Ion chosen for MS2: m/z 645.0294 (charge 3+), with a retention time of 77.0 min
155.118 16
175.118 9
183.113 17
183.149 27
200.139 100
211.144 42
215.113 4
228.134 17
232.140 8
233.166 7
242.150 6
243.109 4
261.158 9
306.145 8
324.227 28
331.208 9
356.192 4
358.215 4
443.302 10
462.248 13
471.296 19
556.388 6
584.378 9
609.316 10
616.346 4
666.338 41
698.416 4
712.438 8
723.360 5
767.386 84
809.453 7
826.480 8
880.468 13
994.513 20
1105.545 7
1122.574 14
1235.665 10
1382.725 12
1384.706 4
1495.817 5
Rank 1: NIPLLFLQNITGFMVGR
How sure: near certain
Other contenders: n/a
Modified residues: none; Formula: C90H145N23O22S; Error: +0.4 ppm; Bonds covered: 14 of 16; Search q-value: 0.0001; Source protein: Methylcrotonoyl-CoA carboxylase beta chain, mitochondrial (MCCC2, Q9HCC0); Precursor neutral mass: 1932.066 Da
Peaks accounted for:
155.118 16 unknown
175.118 9 y1
183.113 17 unknown
183.149 27 int. IP-CO
200.139 100 a2
211.144 42 int. IP
215.113 4 y2-NH3
228.134 17 b2
232.140 8 y2
233.166 7 int. LF-CO
242.150 6 int. LQ
243.109 4 int. QN
261.158 9 int. LF
306.145 8 int. TGF
324.227 28 int. IPL
331.208 9 y3
356.192 4 int. LQN
358.215 4 unknown
443.302 10 unknown
462.248 13 y4
471.296 19 int. PLLF
556.388 6 unknown
584.378 9 int. PLLFL
609.316 10 y5
616.346 4 unknown
666.338 41 y6
698.416 4 b6
712.438 8 int. PLLFLQ
723.360 5 unknown
767.386 84 y7
809.453 7 unknown
826.480 8 unknown
880.468 13 y8
994.513 20 y9
1105.545 7 y10-NH3
1122.574 14 y10
1235.665 10 y11
1382.725 12 y12
1384.706 4 unknown
1495.817 5 y13

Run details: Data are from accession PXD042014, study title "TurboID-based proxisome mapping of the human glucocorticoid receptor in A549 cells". Species of origin: Homo sapiens. The sample: strain: A549; material: cells; extract: streptavidin pull-down of biotinylated proteins. Digestion: trypsin. Precursors were fragmented using HCD; instrument: Q Exactive HF.